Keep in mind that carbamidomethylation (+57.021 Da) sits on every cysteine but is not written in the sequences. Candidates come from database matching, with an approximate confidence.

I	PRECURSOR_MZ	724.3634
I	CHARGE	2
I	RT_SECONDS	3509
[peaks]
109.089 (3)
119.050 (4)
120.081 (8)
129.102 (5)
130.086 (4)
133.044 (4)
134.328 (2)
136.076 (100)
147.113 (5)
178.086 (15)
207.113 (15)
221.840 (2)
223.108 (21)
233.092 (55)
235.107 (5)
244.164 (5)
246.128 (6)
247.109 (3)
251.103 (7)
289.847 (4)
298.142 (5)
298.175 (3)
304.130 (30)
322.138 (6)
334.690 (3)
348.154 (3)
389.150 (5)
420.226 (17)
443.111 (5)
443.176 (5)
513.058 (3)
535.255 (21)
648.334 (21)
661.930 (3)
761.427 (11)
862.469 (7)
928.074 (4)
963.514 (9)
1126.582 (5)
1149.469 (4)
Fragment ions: 129.102 -> y1-18, 130.086 -> y1-17, 133.044 -> imm. C(cam), 136.076 -> imm. Y, 147.113 -> y1, 207.113 -> internal AY-28, 223.108 -> a2, 233.092 -> b2-18, 235.107 -> internal AY, 251.103 -> b2, 304.130 -> b3-18, 322.138 -> b3, 389.150 -> internal IDC, 420.226 -> y3, 535.255 -> y4, 648.334 -> y5, 761.427 -> y6, 862.469 -> y7, 963.514 -> y8, 1126.582 -> y9
Plausible peptides:
* YSAYTTLIDCIK, probability 99%
PTMs: only the fixed ones
Chemical formula: C65H102N14O21S
Calculated monoisotopic mass: 1446.7065 Da
Error: +4.0 ppm
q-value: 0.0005
From protein: Selenium metabolism protein SsnA (HMPREF9195_02063, A0AA87NQC9)
Observed mass: 1446.712 Da

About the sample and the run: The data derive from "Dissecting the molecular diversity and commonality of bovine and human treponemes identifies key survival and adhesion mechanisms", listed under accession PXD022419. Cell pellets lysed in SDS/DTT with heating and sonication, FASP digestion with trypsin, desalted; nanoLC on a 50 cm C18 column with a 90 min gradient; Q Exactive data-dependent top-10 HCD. Sample conditions: material: cell pellet. Proteolytic enzyme: trypsin. Instrument = Q Exactive.